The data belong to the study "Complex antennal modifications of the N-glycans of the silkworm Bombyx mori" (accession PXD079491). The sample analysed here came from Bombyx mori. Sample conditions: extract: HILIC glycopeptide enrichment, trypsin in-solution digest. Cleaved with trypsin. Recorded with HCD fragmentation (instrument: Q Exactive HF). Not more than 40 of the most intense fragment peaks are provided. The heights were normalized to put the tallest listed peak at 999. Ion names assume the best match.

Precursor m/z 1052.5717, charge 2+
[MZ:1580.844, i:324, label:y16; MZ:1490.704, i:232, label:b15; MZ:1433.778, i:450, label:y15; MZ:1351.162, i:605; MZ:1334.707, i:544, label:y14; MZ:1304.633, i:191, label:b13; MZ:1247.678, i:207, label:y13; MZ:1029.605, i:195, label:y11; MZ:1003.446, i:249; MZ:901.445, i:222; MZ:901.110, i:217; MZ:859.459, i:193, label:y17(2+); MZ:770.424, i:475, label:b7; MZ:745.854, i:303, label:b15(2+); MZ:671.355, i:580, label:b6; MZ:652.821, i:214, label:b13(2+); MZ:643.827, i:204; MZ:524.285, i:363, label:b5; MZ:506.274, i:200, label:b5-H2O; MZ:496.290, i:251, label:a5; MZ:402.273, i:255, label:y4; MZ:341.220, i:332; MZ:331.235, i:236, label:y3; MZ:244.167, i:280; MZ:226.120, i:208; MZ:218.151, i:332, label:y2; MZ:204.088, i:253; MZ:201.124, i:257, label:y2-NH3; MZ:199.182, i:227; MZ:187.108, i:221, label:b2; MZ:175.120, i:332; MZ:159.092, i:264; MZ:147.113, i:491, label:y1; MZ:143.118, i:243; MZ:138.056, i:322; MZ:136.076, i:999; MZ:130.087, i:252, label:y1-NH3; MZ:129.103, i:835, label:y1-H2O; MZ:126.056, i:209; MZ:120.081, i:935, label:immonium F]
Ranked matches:
  SVVTHFVSSMSAAADVLALAK (almost certain)
Chemical formula: C93H154N24O29S; Bonds covered: 13 of 20; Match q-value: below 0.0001; Neutral mass: 2103.129 Da